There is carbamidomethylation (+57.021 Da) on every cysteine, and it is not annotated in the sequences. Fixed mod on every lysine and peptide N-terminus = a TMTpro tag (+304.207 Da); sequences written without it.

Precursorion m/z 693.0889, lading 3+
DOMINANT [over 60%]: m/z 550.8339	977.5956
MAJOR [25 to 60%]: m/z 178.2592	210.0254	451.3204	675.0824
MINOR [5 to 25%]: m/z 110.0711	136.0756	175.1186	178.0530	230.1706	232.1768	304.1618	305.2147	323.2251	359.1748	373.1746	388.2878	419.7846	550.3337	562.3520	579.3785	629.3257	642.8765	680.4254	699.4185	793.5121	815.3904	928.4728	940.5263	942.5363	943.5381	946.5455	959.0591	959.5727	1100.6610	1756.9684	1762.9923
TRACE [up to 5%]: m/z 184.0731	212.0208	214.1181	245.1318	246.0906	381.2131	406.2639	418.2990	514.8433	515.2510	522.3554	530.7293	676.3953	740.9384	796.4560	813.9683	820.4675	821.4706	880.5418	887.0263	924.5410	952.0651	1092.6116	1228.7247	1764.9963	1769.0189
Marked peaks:
305.2147,whole tag
406.2639,b1
419.7846,b2^2
451.3204,y1
550.8339,b4^2
562.3520,y2-NH3
579.3785,y2
642.8765,b6^2
680.4254,y3
699.4185,b7^2
740.9384,b8-H2O^2
793.5121,y4
813.9683,b9^2
880.5418,y5
977.5956,y6
1100.6610,b4
Leading candidate: TKFDPSLTQK (prob. 0.99)
Mods: only the fixed ones | Theoretical neutral mass: 2076.2401 Da | Precursor error: +2.3 ppm | Backbone bonds with an ion: 8 of 9 | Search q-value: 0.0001 | Protein: Alpha-2-antiplasmin (Serpinf2, Q61247) | Taxon: Mus musculus | Residues whose order the peaks leave open: F3-D4

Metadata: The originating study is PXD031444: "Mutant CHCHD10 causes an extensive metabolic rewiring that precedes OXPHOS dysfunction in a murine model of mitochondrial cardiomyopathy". Taxonomy: Mus musculus. Experimental condition: material: heart. Digestion enzyme: trypsin. Acquisition: HCD on Orbitrap Fusion Lumos.